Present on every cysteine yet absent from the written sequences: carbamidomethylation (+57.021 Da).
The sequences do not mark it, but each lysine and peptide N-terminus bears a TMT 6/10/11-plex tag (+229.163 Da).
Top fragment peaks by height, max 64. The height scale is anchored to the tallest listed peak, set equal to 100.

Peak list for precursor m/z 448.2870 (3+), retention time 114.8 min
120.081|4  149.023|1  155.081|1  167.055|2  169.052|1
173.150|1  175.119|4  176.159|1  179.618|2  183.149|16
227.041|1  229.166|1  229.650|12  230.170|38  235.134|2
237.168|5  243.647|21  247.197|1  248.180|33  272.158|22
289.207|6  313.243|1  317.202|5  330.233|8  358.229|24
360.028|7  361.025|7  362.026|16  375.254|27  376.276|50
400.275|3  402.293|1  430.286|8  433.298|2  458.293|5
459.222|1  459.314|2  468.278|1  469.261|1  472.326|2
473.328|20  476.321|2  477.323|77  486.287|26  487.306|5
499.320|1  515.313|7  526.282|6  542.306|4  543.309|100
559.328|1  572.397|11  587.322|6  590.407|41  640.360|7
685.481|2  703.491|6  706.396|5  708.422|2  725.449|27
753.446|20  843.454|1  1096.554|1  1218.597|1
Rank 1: QQGPILTK, 0.99
Mods: only the fixed ones | Chemical formula: C55[13C]8H109N13[15N]2O16 | Theoretical neutral mass: 1341.8386 Da | Share of listed intensity explained: 63% | Bond coverage: 7 of 7 | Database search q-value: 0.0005 | Protein match: Isoform 4 of Interleukin enhancer-binding factor 3 (ILF3, Q12906-4) | Protein positions: 520-527 | Taxon: Homo sapiens | Neutral mass: 1341.839 Da
Ion assignments: y1 (376.276); y2 (477.323); y3 (590.407); y4 (703.491); b1 (358.229); b2 (486.287); b3 (543.309); b4 (640.360); b5 (753.446); y2-H2O (459.314); y3-H2O (572.397); y4-H2O (685.481); b2-H2O (468.278); b2-NH3 (469.261); b3-NH3 (526.282); a1 (330.233); a2 (458.293); a3 (515.313); a5 (725.449); internal GP (155.081); whole tag (230.170)

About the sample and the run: Organism of origin: Homo sapiens. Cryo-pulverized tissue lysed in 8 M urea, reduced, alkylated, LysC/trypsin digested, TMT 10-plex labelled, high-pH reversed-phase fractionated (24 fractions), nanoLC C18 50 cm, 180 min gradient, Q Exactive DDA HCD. Experimental condition: material: lung tissue; clinical group: never-smoker lung adenocarcinoma without EGFR or ALK alteration; extract: tryptic peptides, high-pH reversed-phase fraction, global proteome; fraction: 7. For digestion, trypsin was used. The mass spectrometer used was Q Exactive, with HCD as the fragmentation method.